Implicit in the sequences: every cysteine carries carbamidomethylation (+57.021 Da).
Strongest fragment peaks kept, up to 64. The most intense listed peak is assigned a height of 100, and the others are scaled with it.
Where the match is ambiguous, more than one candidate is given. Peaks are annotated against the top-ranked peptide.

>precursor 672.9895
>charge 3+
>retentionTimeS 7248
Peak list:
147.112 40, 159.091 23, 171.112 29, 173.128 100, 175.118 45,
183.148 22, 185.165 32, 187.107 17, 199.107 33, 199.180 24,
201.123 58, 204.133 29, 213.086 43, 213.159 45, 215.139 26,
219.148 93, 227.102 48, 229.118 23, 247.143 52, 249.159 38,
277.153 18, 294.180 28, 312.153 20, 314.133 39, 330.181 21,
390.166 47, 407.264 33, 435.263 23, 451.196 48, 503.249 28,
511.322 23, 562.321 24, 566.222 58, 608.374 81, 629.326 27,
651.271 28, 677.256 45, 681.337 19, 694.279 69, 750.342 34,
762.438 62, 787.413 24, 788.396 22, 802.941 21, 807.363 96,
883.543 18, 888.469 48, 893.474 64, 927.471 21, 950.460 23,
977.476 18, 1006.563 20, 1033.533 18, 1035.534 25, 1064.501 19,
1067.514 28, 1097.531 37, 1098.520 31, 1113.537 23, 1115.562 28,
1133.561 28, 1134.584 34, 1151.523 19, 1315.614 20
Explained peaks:
147.112 y1
173.128 a2
201.123 b2
390.166 int(PEY)
451.196 y4
503.249 int(LPEY)
566.222 y5
677.256 y6-17
694.279 y6
807.363 y7
977.476 y9
1064.501 y10
1151.523 y11
Best hit: SLPEYLYSSGLLQDCGSK, 99%
Modified residues: only the fixed ones
Calculated monoisotopic mass: 2015.9510 Da
Precursor mass error: -2.1 ppm
Cleavages seen: 9 of 17
Protein's organism: Mus musculus
Order taken from the database: S1-L2, P3-Y7, G10-L11, C15-S17

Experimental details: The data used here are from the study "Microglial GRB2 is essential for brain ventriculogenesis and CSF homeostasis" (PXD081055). The sample material stems from Mus musculus. The sample: material: whole brain; genotype: microglia-specific Grb2 knockout (Cx3cr1-Cre Grb2 fl/fl); health: hydrocephalus. For digestion, trypsin was used. For these measurements the instrument was Q Exactive Plus and fragmentation was done by HCD.